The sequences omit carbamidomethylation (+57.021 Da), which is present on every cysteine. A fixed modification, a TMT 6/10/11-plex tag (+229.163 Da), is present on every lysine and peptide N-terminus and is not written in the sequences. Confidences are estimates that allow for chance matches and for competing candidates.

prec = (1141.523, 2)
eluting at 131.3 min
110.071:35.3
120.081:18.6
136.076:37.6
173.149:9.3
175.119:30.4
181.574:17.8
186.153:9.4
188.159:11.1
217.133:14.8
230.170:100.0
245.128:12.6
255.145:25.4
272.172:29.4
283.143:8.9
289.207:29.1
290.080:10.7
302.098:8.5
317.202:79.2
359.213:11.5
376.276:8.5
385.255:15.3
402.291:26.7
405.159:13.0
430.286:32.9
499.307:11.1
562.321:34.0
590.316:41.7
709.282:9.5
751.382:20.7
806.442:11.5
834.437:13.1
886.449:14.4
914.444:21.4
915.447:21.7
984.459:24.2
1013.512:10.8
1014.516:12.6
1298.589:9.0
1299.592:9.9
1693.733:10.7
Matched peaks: y1 +R at 175.119, y2 +P at 272.172, y3 +I at 385.255, y7 at 984.459, b1 +S at 317.202, b2 +L at 430.286, b3 +C at 590.316, b5 +PF at 834.437, b9 at 1298.589, y2-17 at 255.145, a1 at 289.207, a2 at 402.291, a3 at 562.321, a5 at 806.442, internal PF-28 at 217.133, internal PF at 245.128, internal CE at 290.080, internal GED at 302.098, internal CPF at 405.159, internal PFYGED at 709.282, Imm-F at 120.081, Imm-Y at 136.076, whole tag at 230.170, b9 M+1 at 1299.592
Candidates:
1) SLCPFYGEDFYCEIPR - near certain, 99%
Molecular formula: C101[13C]4H149N22[15N]O30S2
Theoretical neutral mass: 2281.0387 Da
Backbone bonds with an ion: 8 of 15
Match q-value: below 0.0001
Taxon: Mus musculus
Neutral mass: 2281.031 Da
Order taken from the database: P4-F5, Y6-D9, F10-E13

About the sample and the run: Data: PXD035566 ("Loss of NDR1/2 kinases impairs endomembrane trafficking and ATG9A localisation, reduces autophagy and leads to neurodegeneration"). This sample is of Mus musculus origin. Sample details: strain: C57BL/6J background; material: hippocampus; time: postnatal day 20; extract: total proteome (phospho-enrichment flow-through), high-pH reversed-phase fraction; tmt mix: 5 control and 5 Ndr1/2 double knockout hippocampi; fraction: high-pH fraction 4. The proteins were cleaved with trypsin. The instrument was Orbitrap Eclipse, and the fragmentation method was HCD.